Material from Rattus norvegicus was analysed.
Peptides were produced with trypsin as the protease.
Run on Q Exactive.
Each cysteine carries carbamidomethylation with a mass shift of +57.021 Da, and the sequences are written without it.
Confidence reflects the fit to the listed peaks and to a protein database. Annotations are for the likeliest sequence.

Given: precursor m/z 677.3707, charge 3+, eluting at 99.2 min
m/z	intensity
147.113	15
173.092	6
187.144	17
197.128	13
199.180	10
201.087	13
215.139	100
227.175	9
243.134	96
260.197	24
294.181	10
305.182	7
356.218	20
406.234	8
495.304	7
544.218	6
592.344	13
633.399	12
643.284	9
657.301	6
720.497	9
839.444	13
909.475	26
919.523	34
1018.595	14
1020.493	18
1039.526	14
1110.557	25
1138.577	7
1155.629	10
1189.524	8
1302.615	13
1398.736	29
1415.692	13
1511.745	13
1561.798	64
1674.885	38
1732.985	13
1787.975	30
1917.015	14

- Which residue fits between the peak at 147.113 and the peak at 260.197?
  The interval measures 113.084 and matches leucine or isoleucine (L/I), residue mass 113.084.

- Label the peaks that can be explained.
  147.113 y1 +K
260.197 y2 +L
187.144 y3^2 +I
633.399 y5 +PY
919.523 y8 +AQS
1018.595 y9 +V
1398.736 y13
1561.798 y14 +Y
1674.885 y15 +L
1787.975 y16 +I
1917.015 y17 +E
243.134 b2 +IE
356.218 b3 +I
215.139 a2
199.180 int. IL-28
227.175 int. IL

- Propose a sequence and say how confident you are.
  1) IEILYGGEHVAQSPYILK (confident, 99%)

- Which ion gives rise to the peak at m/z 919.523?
  m/z 919.523 is due to y8, that is, the last 8 residues (AQSPYILK), charge 1+.

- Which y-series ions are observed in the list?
  y1, y2, y3, y5, y8, y9, y13, y14, y15, y16 and y17.

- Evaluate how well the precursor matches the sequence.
  Using the theoretical m/z of 677.3701, one obtains an error of +0.9 ppm.

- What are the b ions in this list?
  b2 and b3.